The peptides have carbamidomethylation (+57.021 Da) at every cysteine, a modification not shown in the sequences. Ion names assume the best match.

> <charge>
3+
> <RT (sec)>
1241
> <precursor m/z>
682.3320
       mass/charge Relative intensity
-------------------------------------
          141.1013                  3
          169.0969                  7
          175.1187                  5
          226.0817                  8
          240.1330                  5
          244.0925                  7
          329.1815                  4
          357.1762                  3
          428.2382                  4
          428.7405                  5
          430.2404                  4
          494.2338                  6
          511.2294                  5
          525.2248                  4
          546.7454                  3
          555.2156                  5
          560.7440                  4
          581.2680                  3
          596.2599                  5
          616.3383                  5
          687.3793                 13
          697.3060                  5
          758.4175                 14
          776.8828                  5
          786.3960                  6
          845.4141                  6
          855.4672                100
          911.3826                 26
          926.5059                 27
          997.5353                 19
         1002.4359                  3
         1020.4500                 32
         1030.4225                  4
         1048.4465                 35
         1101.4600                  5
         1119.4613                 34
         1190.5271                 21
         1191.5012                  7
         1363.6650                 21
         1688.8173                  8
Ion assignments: int(AP-CO) at 141.1013, int(AP) at 169.0969, y1 at 175.1187, b2-H2O at 226.0817, int(AAP) at 240.1330, b2 at 244.0925, a3 at 329.1815, b3 at 357.1762, y9++ at 428.2382, y4 at 430.2404, b4 at 494.2338, b5 at 581.2680, y6 at 616.3383, y7 at 687.3793, y8 at 758.4175, y9 at 855.4672, b8 at 911.3826, y10 at 926.5059, y11 at 997.5353, a9 at 1020.4500, b9-H2O at 1030.4225, b9 at 1048.4465, b10-H2O at 1101.4600, b11 at 1190.5271, y14 at 1363.6650, y17 at 1688.8173
ID: [+42.0106]-SNLHSTNDHAAPAASVSPAR
Match confidence: 0.99
Could also be: n/a
Chemical formula: C84H133N29O31
Calculated monoisotopic mass: 2043.9722 Da
Precursor mass error: +0.9 ppm
Share of listed intensity explained: 80%
Backbone bonds with an ion: 14 of 19
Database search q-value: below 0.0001
Protein: Kinase (SMACR_07786, A0A8S8ZLA3)
Stretches of unproven order: S1-N2, N7-D8, S15-V16, S17-A19

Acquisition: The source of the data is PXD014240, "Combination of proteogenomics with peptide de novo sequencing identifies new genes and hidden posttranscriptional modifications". Organism: Sordaria macrospora. Experimental condition: strain: R19027 (wild type); genotype: wild type; genome: PRJNA391581; material: mycelium; time: 7 days; medium: BMM liquid medium; method: trypsin digestion, pH 8. Digest: trypsin.